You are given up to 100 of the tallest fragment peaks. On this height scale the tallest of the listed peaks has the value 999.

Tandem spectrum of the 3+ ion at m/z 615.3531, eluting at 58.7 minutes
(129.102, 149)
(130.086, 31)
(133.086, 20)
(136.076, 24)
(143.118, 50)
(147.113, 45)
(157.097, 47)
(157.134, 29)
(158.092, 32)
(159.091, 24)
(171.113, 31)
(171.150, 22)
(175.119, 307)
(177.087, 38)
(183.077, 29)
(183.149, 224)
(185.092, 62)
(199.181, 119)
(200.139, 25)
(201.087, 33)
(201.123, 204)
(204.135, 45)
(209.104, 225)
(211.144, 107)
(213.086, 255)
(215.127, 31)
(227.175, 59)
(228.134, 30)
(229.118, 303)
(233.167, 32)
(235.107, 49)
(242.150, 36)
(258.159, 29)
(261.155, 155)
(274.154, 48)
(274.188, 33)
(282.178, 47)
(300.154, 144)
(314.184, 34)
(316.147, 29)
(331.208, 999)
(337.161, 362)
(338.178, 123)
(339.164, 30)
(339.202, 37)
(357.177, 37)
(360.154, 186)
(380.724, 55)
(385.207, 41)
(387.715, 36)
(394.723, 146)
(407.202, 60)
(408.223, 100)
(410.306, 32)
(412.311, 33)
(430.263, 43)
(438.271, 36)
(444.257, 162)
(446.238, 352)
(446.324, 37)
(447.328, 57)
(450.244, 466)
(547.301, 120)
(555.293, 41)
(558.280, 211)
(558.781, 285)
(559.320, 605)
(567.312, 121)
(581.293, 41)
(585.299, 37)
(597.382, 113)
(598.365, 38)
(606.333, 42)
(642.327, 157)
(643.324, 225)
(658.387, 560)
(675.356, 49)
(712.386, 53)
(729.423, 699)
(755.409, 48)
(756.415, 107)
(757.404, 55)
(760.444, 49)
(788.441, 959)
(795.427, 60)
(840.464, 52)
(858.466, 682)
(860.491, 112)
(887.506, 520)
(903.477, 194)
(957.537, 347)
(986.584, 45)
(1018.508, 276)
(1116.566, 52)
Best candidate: AHQLPIAGVVEAVIDGVR
P(correct): 0.99
Modified residues: none; Chemical formula: C82H138N24O24; Calculated monoisotopic mass: 1843.0316 Da; Precursor mass error: +3.2 ppm; Bonds covered: 14 of 17; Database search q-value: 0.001; Measured neutral mass: 1843.037 Da; Peptide ends: one end was not made by the enzyme; Residues whose order the peaks leave open: A1-H2, I6-G8
Matched peaks: 175.119 is y1; 274.188 is y2; 331.208 is y3; 446.238 is y4; 559.320 is y5; 658.387 is y6; 729.423 is y7; 858.466 is y8; 957.537 is y9; 209.104 is b2; 337.161 is b3; 450.244 is b4; 547.301 is b5; 274.154 is b5++; 788.441 is b8; 394.723 is b8++; 887.506 is b9; 444.257 is b9++; 986.584 is b10; 158.092 is y1-NH3; 314.184 is y3-NH3; 712.386 is y7-NH3; 840.464 is y8-H2O; 760.444 is a8; 129.102 is int GV-CO; 143.118 is int AV-CO; 157.097 is int GV; 171.113 is int AV; 183.077 is int EA-H2O; 183.149 is int LP-CO; 201.087 is int EA; 201.123 is int VE-CO; 211.144 is int LP; 228.134 is int AGV; 229.118 is int VE; 242.150 is int QL; 300.154 is int VEA; 339.202 is int QLP; 385.207 is int GVVE; 438.271 is int PIAGV

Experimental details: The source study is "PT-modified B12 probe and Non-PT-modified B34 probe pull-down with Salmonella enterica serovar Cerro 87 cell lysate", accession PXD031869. Sample origin: Salmonella enterica subsp. enterica serovar Cerro. Streptavidin bead pull-down with biotinylated DNA probes, SDS-PAGE, in-gel trypsin digestion, Strata X desalting, nano-LC C18 (44 min gradient), Q Exactive HCD MS/MS, Mascot search. Recorded for this sample: strain: Cerro 87; material: cell lysate pull-down; medium: LB; treatment: PT-modified DNA probe B12 pull-down. Protein digestion was performed with trypsin. MS/MS acquired on Q Exactive.